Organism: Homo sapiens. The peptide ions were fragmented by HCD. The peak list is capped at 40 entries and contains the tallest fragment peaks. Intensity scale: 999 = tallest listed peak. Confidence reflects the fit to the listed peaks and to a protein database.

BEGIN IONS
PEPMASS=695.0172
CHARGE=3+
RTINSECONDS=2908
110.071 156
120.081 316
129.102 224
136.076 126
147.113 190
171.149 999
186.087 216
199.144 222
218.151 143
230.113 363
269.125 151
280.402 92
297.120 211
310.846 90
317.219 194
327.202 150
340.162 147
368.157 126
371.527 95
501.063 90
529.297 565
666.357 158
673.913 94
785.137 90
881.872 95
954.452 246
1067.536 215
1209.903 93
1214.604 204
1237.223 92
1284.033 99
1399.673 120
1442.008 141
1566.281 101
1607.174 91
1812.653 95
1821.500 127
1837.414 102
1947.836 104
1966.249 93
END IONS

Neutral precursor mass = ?
2082.030 Da; that is (m/z − 1.00728) times 3.

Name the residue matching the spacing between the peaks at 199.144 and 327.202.
Gap: 128.058 | Match: glutamine (Q) | Residue mass: 128.059

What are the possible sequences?
- VVQGGAATGQFLC(+57.02)QHPDVAK - 0.99

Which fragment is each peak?
147.113 → y1
218.151 → y2
317.219 → y3
529.297 → y5
666.357 → y6
954.452 → y8
1067.536 → y9
1214.604 → y10
1399.673 → y12
199.144 → b2
327.202 → b3
129.102 → y1-H2O
171.149 → a2
186.087 → int QG
230.113 → int ATG
110.071 → immonium H
120.081 → immonium F

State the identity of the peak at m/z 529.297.
m/z 529.297 is identified as y5, representing the last 5 residues (PDVAK), charge 1+.

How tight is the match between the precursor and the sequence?
The m/z should be 695.0178 in theory, so the error is -0.9 ppm.